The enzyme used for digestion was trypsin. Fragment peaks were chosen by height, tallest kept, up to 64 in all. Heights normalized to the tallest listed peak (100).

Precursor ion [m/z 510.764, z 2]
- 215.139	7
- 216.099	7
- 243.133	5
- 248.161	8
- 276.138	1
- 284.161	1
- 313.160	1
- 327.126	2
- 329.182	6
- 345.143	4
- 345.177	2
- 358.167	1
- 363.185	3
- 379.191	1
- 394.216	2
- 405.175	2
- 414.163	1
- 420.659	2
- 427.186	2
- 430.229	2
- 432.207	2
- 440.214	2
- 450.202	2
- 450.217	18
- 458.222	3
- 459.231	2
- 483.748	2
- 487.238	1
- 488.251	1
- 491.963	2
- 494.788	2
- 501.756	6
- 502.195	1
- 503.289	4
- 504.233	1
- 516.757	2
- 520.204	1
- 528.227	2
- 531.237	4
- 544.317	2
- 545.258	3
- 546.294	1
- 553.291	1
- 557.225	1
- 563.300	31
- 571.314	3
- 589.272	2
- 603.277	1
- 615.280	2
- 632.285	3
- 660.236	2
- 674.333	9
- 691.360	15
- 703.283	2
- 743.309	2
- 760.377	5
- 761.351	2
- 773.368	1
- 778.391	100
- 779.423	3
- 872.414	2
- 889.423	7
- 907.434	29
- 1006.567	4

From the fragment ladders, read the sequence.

Precursor at m/z 510.764 and 2+, hence neutral mass 1019.513 Da.

y ladder, starting at 19.018 for water plus a proton, read from the C-terminus:
y2 248.161: +229.143 = maybe K + T; order not shown
y3 363.185: +115.024 = D
y4 450.217: +87.032 = S
y5 563.300: +113.083 = L/I
y6 691.360: +128.060 = Q
y7 778.391: +87.031 = S
y8 907.434: +129.043 = E
Remaining mass between the last y ion and MH+: 113.09 = L/I

Reading from the N-terminal end, the b series starts at a proton (1.007):
b2 243.133: +242.126 = maybe E + L/I, or K + N; order not shown
b4 458.222: +215.089 = maybe N + T, or Q + S; order not shown
b5 571.314: +113.092 = L/I
b7 773.368: +202.054 = maybe D + S; order not shown
Last b -> MH+ - H2O (whole peptide): 229.14 = maybe K + T; order not shown

Putting the steps together: LESQLSD<gap 229.143>. This is not a full sequence. L stands for leucine or isoleucine, which have the same mass.

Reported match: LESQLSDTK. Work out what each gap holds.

229.143 = TK (calculated 229.143)
Whole peptide: calculated 1019.514 Da, measured 1019.513.

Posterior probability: 99%
Annotated peaks: 248.161 y2+, 363.185 y3+, 450.217 y4+, 563.300 y5+, 691.360 y6+, 778.391 y7+, 907.434 y8+, 243.133 b2+, 458.222 b4+, 571.314 b5+, 773.368 b7+, 345.177 y3-H2O+, 432.207 y4-H2O+, 674.333 y6-NH3+, 760.377 y7-H2O+, 889.423 y8-H2O+, 440.214 b4-H2O+, 553.291 b5-H2O+, 215.139 a2+, 430.229 a4+, 501.756 precursor-H2O++, 216.099 internal SQ, 329.182 internal SQL